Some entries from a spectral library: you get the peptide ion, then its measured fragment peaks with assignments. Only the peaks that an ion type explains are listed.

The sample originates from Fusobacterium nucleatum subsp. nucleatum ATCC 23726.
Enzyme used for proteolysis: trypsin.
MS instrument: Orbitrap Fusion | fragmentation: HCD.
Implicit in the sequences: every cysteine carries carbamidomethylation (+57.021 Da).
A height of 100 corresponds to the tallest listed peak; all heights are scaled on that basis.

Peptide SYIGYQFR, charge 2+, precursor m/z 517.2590
101.071 5 immonium Q
120.081 9 immonium F
136.076 27 immonium Y
158.093 6 y1-NH3
171.113 2 int. IG
175.119 12 y1
193.097 5 int. GY-CO
221.092 3 int. GY
223.108 100 a2
249.160 5 int. YI-CO
251.103 20 b2
277.155 2 int. YI
292.130 3 int. YQ
305.161 6 y2-NH3
322.188 4 y2
346.176 2 b3-H2O
349.151 5 int. GYQ
433.220 4 y3-NH3
450.247 6 y3
462.237 2 int. IGYQ
613.310 9 y4
653.306 2 y5-NH3
670.332 68 y5
766.392 2 y6-NH3
783.416 36 y6
Est. probability: 99%

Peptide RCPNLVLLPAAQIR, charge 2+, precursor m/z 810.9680
157.109 16 y1-H2O
158.093 6 y1-NH3
169.097 7 int. PA
175.119 38 y1
240.135 15 int. PAA
271.177 9 y2-NH3
300.113 24 b2-NH3
317.140 15 b2
325.188 8 int. PNL
368.194 16 int. PAAQ
481.278 7 int. PAAQI
638.364 16 y6-NH3
641.321 8 b5
655.391 28 y6
740.389 14 b6
768.476 14 y7
802.462 100 parent-NH3++
825.478 7 a7
836.447 8 b7-NH3
853.473 23 b7
881.559 20 y8
938.563 17 a8
949.531 8 b8-NH3
966.558 42 b8
980.627 16 y9
1093.711 8 y10
1134.648 7 b10
1177.691 6 a11
1205.685 11 b11
1304.808 56 y12
1333.743 12 b12
1418.834 15 a13
1446.827 7 b13
1464.841 22 y13
Est. probability: 90%

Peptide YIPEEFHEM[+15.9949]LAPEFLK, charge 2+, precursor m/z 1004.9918
249.160 100 a2
260.197 43 y2
277.155 16 b2
356.146 61 int. PEE
374.172 63 int. PEF
407.266 34 y3
414.178 16 int. EFH
487.256 18 int. PEFL
503.215 26 int. PEEF
633.362 94 y5
640.273 35 int. PEEFH
704.399 28 y6
769.316 36 int. PEEFHE
817.485 12 y7
834.919 35 y14-CH4SO++
835.420 41 y14-CH4SO++ isotope
866.919 20 y14++
867.420 24 y14++ isotope
900.522 27 y8-CH4SO
1029.565 28 y9-CH4SO
1093.557 12 y9
1166.620 25 y10-CH4SO
1230.622 14 y10
1313.684 11 y11-CH4SO
1668.829 16 y14-CH4SO
1669.830 21 y14-CH4SO isotope
Est. probability: 99%